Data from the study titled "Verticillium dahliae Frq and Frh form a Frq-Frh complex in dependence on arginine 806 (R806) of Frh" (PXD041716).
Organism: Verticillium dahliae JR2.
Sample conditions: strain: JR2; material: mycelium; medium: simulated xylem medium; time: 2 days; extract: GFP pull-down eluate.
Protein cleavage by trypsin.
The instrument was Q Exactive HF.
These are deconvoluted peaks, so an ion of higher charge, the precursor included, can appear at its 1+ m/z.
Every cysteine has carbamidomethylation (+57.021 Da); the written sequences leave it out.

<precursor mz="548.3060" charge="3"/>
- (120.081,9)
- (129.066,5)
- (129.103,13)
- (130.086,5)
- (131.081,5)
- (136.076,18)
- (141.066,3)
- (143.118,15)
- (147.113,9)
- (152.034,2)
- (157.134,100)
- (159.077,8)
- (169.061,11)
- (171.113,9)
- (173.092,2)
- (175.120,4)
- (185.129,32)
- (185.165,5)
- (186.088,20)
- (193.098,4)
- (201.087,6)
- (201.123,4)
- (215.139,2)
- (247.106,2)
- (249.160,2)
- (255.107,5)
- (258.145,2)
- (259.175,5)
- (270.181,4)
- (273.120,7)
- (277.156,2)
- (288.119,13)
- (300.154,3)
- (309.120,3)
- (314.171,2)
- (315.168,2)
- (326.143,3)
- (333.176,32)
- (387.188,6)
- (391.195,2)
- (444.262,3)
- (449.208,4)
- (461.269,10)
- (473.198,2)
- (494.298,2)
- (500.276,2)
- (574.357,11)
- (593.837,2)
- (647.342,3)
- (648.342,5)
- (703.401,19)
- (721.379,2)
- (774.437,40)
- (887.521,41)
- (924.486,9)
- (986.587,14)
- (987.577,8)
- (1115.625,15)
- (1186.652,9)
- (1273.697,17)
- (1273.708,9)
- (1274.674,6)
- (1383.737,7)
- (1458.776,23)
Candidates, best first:
1) ALGQSAEVLAELKGEK (0.99)
Elemental formula: C71H123N19O25; Monoisotopic mass: 1641.8938 Da; Explained intensity: 79%; Source protein: Coatomer subunit epsilon (BJF96_g1507, A0A2J8FL03); Protein's organism: Verticillium dahliae; Precursor neutral mass: 1641.896 Da; Peptide ends: one end was not made by the enzyme; Order not shown by the fragments: A1-L2, G3-Q4, G14-E15
Ions assigned: y1 = 147.11, y3 = 333.18, y4 = 461.27, y5 = 574.36, y6 = 703.40, y7 = 774.44, y8 = 887.52, y8++ = 444.26, y9 = 986.59, y10 = 1115.63, y11 = 1186.65, y11++ = 593.84, y12 = 1273.70, y14 = 1458.78, b2 = 185.13, y1-H2O = 129.10, y1-NH3 = 130.09, y2-H2O = 258.15, y3-H2O = 315.17, y13-H2O = 1383.74, y14-NH3++ = 721.38, a2 = 157.13, SA-CO internal = 131.08, SA-H2O internal = 141.07, LG-CO internal = 143.12, SA internal = 159.08, LG internal = 171.11, AE-CO internal = 173.09, GQ internal = 186.09, AE internal = 201.09, GQS-H2O internal = 255.11, GQS internal = 273.12, SAE internal = 288.12, AEV internal = 300.15, LAE internal = 314.17, SAEV internal = 387.19